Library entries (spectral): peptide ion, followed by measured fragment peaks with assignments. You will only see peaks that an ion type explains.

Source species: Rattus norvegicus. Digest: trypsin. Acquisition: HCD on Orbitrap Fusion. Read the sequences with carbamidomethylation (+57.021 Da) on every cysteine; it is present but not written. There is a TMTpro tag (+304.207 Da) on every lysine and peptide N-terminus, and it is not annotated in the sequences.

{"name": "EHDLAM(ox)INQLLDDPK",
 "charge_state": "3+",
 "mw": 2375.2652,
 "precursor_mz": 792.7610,
 "mz": [243.109, 286.161, 305.214, 343.675, 356.193, 400.217, 406.262, 434.257, 435.735, 451.320, 500.248, 509.253, 548.372, 565.795, 571.316, 622.817, 663.399, 686.342, 778.426, 799.426, 870.463, 891.511, 1017.498],
 "rel": [6, 5, 15, 46, 6, 42, 10, 10, 70, 48, 7, 83, 100, 9, 7, 18, 15, 23, 14, 11, 19, 11, 9],
 "ion": ["NQ internal", "b2++", "whole tag", "b3++", "INQ internal", "b4++", "a1", "b1", "b5++", "y1", "b6-H2O++", "b6++", "y2", "b7++", "b2", "b8++", "y3", "b3", "y4", "b4", "b5", "y5", "b6"]}
Confidence: almost certain, 99%